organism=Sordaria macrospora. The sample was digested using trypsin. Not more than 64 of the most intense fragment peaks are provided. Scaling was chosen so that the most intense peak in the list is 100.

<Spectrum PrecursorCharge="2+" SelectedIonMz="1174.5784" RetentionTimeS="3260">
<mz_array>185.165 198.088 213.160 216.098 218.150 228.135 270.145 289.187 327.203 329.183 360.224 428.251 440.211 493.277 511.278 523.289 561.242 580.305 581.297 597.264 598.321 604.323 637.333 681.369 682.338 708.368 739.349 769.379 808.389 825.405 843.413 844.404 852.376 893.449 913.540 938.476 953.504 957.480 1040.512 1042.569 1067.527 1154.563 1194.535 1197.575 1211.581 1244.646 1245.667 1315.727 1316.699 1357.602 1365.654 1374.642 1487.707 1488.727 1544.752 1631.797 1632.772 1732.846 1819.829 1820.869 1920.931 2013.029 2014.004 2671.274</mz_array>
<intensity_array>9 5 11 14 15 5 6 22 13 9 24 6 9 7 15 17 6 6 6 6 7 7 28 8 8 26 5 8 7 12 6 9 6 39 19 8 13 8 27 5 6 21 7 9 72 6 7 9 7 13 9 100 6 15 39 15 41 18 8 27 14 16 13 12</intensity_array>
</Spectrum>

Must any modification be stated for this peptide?
No.

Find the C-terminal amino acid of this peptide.
Lysine, written K.

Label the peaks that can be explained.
{"218.150": "y2 +AK", "289.187": "y3 +A", "360.224": "y4 +A", "523.289": "y5 +Y", "637.333": "y6 +N", "708.368": "y7 +A", "893.449": "y9 +GQ", "1040.512": "y10 +F", "1154.563": "y11 +N", "1211.581": "y12 +G", "1374.642": "y13 +Y", "1544.752": "y15 +GI", "1631.797": "y16 +S", "1732.846": "y17 +T", "1920.931": "y19 +TS", "213.160": "b2 +VL", "327.203": "b3 +N", "428.251": "b4 +T", "1357.602": "y13-NH3", "598.321": "b6-H2O", "843.413": "b9-H2O", "844.404": "b9-NH3", "957.480": "b10-NH3", "185.165": "a2", "198.088": "internal-NT-H2O", "216.098": "internal-NT", "228.135": "internal-LN", "329.183": "internal-LNT"}

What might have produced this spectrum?
- VLNTTSTSGIYGNFGQANYAAAK (high, 99%)

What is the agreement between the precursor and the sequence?
The calculated m/z is 1174.5795, so the error is -0.9 ppm.

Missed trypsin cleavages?
None present.

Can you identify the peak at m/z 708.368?
The identity of the m/z 708.368 peak is y7: the last 7 residues (ANYAAAK), charge 1+.

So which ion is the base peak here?
m/z 1374.642 = y13; the last 13 residues (YGNFGQANYAAAK), charge 1+.